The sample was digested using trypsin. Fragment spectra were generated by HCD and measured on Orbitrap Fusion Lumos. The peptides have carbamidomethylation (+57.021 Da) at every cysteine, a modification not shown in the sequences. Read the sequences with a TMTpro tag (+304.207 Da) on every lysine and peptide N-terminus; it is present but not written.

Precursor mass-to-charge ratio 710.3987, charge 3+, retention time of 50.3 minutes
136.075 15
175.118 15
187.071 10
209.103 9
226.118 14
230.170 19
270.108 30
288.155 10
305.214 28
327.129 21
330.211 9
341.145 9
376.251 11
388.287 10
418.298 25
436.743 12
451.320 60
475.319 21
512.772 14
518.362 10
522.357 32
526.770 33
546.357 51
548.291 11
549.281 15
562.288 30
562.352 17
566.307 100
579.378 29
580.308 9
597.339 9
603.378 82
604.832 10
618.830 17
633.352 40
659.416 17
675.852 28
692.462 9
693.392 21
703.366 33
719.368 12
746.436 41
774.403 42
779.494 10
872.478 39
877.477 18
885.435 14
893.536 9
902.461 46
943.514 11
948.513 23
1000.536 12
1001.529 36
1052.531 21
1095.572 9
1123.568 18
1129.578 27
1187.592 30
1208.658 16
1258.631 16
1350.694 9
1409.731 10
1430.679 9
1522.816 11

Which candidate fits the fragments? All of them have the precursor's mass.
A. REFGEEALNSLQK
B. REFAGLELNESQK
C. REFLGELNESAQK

The answer is A, REFGEEALNSLQK.

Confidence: confident
Fragment annotation:
| m/z | ion |
|---|---|
| 451.32 | y1 |
| 526.77 | b6(2+) |
| 562.29 | b7(2+) |
| 579.38 | y2 |
| 305.21 | tag ion |
| 675.85 | b9(2+) |
| 1052.53 | b6 |
| 1123.57 | b7 |
| 618.83 | b8(2+) |
| 562.35 | y2-NH3 |
| 719.37 | b10(2+) |
| 1522.82 | y11-NH3 |
| 779.49 | y4 |
| 692.46 | y3 |
| 1350.69 | b9 |
| 1095.57 | a7 |
| 893.54 | y5 |
Apparently also in the isolation window: LGAGPGDAGEVQAHPFFR [z=3] - y1 175.12, b2 475.32, b3 546.36, y4 566.31, b4 603.38, y5 703.37, y6 774.40, b7 872.48, y7 902.46, b8 943.51, b9 1000.54, y8 1001.53, b10 1129.58, y10 1187.59, y11 1258.63, y13 1430.68